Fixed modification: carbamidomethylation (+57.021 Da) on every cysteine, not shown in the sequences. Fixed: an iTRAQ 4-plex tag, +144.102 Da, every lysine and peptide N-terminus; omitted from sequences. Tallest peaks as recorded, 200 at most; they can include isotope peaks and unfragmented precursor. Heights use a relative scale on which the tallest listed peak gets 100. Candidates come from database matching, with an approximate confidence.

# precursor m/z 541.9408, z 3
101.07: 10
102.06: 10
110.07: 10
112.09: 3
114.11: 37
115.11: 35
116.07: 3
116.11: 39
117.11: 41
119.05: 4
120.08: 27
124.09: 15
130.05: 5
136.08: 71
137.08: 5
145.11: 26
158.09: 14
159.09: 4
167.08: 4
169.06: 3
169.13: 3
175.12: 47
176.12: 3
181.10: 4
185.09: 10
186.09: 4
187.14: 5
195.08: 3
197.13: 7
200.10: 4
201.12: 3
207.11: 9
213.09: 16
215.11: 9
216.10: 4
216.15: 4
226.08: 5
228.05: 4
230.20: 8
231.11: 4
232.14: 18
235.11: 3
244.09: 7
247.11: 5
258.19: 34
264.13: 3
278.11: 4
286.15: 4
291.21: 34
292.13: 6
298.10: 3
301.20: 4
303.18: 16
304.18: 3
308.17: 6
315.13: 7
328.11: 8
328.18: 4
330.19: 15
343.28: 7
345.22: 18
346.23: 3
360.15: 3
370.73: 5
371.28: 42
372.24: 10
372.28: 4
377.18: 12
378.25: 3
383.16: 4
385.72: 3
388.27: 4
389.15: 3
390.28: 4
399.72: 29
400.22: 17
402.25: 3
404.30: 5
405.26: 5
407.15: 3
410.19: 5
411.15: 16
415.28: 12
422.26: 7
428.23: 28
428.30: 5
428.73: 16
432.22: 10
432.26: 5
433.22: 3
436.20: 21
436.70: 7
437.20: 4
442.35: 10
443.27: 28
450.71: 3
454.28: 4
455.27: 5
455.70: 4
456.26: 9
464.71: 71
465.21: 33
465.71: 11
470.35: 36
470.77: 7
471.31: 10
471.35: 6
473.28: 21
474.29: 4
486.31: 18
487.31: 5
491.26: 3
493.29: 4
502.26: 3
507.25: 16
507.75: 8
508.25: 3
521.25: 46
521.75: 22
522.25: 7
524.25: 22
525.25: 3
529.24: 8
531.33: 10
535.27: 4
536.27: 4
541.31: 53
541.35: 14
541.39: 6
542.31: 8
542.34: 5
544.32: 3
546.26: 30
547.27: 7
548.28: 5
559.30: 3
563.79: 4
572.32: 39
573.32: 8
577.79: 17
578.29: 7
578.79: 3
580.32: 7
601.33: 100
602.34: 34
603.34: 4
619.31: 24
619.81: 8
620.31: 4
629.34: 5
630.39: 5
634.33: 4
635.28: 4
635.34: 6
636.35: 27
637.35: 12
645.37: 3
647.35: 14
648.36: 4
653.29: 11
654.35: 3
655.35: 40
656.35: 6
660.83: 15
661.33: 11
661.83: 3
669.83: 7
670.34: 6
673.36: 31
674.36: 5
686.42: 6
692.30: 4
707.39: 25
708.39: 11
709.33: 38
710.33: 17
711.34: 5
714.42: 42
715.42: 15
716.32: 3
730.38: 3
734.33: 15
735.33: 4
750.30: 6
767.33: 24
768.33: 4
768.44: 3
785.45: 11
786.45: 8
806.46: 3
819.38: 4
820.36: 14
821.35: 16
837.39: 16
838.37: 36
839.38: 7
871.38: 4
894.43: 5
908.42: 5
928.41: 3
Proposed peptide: AGGIETIANEFSDR
Certainty: 99%
Alternative assignments: none close
Modifications: only the fixed ones | Calculated monoisotopic mass: 1622.8022 Da | Explained intensity: 27% | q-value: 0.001 | From protein: Heat shock protein 105 kDa (Hsph1, Q61699) | Position in protein: 20-33 | Species: Mus musculus
What each peak is:
Imm-E	102.06
Imm-R-17	112.09
reporter	114.11
reporter	115.11
reporter	116.11
reporter	117.11
Imm-F	120.08
intact tag	145.11
y1-17	158.09
y1	175.12
y1 iso1	176.12
b1	216.15
ANE internal	315.13
b3	330.19
y3-17	360.15
y3	377.18
TIAN internal	400.22
a4	415.28
b4	443.27
y4	524.25
y4 iso1	525.25
a5	544.32
b5	572.32
b5 iso1	573.32
y5-18	635.28
a6	645.37
y5	653.29
b6-18	655.35
b6-18 iso1	656.35
b6	673.36
b6 iso1	674.36
y6-17	750.30
y6	767.33
y6 iso1	768.33
b7-18	768.44
y7-18	820.36
y7-17	821.35
y7	838.37
y7 iso1	839.38

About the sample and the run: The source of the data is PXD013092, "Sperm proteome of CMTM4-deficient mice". Source species: Mus musculus. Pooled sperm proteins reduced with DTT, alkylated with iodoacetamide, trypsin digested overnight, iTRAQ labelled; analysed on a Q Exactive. Proteins were proteolysed with trypsin. Instrument | Q Exactive.